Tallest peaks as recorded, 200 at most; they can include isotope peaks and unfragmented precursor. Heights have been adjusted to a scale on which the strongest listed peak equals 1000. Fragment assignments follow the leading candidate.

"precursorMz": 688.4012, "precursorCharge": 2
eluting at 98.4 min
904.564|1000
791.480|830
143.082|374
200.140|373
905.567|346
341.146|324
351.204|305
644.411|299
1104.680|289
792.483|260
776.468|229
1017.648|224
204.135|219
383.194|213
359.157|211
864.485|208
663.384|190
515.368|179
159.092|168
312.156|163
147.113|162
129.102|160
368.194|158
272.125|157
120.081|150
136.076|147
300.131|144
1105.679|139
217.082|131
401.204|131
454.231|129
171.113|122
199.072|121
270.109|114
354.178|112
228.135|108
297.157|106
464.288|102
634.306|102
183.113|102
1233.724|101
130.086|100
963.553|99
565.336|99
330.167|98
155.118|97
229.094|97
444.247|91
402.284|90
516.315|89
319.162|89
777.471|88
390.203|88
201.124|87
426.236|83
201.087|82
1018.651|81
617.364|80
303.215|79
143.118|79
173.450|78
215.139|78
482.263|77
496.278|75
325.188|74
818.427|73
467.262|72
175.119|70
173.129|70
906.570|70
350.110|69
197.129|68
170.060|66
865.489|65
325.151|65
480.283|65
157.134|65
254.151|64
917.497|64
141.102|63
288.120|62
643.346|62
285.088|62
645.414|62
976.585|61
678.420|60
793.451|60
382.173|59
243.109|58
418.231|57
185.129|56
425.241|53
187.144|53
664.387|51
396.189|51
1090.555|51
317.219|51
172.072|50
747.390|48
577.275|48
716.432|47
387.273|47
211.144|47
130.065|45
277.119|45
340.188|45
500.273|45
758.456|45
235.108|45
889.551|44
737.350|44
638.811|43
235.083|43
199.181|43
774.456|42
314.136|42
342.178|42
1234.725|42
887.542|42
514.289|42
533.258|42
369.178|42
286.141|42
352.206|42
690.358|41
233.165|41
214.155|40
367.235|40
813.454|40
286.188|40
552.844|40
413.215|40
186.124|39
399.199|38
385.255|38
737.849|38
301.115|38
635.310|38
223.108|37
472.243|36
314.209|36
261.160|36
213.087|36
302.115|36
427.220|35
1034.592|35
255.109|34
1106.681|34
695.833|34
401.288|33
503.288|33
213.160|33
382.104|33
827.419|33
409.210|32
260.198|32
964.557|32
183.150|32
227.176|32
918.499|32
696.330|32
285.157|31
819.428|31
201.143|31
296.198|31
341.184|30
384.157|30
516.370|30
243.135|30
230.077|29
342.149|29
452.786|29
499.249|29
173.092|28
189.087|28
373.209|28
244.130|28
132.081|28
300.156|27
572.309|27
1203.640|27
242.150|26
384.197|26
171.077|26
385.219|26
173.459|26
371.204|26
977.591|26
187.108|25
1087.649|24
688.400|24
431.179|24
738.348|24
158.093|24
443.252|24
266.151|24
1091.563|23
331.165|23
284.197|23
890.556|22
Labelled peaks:
120.08 → imm. F
129.10 → y1-H2O
130.09 → y1-NH3
143.08 → b2
147.11 → y1
244.13 → a3
270.11 → internal-AES-H2O
272.13 → b3
286.19 → y2-NH3
288.12 → internal-AES
296.20 → internal-SIL-H2O
303.22 → y2
312.16 → internal-ESI-H2O
314.21 → internal-SIL
330.17 → internal-ESI
331.17 → a4
341.15 → b4-H2O
342.15 → b4-H2O 13C
359.16 → b4
385.26 → y3-NH3
390.20 → internal-LFE
401.20 → internal-AESI
402.28 → y3
443.25 → internal-ESIL
444.25 → a5
452.79 → y7²⁺
454.23 → b5-H2O
472.24 → b5
503.29 → internal-ILFE
515.37 → y4
516.37 → y4 13C
552.84 → y9²⁺
617.36 → y10²⁺
644.41 → y5
645.41 → y5 13C
688.40 → precursor²⁺
774.46 → y6-NH3
791.48 → y6
792.48 → y6 13C
887.54 → y7-NH3
904.56 → y7
905.57 → y7 13C
906.57 → y7 13C2
1017.65 → y8
1018.65 → y8 13C
1087.65 → y9-NH3
1104.68 → y9
1105.68 → y9 13C
1106.68 → y9 13C2
1233.72 → y10
1234.73 → y10 13C
Call: AAESILFEIVRK [99%]
Chemical formula: C63H106N16O18 | Calculated mass: 1374.7871 Da | Mass error: +0.5 ppm | Cleavages seen: 10 of 11 | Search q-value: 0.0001 | Species: Fusobacterium nucleatum

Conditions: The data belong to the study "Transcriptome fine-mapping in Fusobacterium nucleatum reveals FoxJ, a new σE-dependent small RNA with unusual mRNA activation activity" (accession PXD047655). Organism of origin: Fusobacterium nucleatum subsp. nucleatum ATCC 23726. Experimental condition: strain: ATCC 23726; material: cells; genome: NZ_CP028109.1. The digestion used trypsin. Spectra from Orbitrap Fusion, fragmentation method HCD.